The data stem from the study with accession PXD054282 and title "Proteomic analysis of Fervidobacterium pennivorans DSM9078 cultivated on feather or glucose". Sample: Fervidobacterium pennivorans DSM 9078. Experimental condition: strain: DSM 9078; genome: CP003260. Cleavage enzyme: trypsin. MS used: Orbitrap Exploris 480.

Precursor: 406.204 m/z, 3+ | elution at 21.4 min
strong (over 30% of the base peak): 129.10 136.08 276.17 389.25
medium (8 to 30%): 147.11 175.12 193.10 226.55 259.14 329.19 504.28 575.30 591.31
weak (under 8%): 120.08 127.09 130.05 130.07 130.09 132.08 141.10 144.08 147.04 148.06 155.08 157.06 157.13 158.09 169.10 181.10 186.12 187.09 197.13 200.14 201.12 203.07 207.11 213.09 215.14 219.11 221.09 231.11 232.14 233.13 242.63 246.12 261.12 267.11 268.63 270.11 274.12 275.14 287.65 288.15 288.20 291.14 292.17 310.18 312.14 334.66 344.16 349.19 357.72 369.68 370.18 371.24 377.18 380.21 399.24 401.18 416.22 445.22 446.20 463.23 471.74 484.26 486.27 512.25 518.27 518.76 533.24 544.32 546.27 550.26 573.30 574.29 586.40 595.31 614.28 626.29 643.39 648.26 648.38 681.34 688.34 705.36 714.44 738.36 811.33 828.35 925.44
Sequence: YKGYNSDLTR
Confidence: secure, 99%
Chemical formula: C53H81N15O18 | Cleavages seen: 8 of 9 | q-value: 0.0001
Fragment matches:
y1 175.12
y2 276.17
y3 389.25
y4 504.28
y5 591.31
y6 705.36
y8 925.44
b2 292.17
b3 349.19
b4 512.25
b5 626.29
b7 828.35
y1-NH3 158.09
y2-NH3 259.14
y3-H2O 371.24
y3-H2O²⁺ 186.12
y4-H2O 486.27
y5-H2O 573.30
y5-NH3 574.29
y5-NH3²⁺ 287.65
y6-NH3 688.34
y9-H2O²⁺ 518.27
y9-NH3²⁺ 518.76
b2-NH3 275.14
b7-NH3 811.33
a4 484.26
internal-GY-CO 193.10
internal-LT-H2O 197.13
internal-SD 203.07
internal-LT 215.14
internal-GY 221.09
internal-KGYN 463.23
Imm-Y 136.08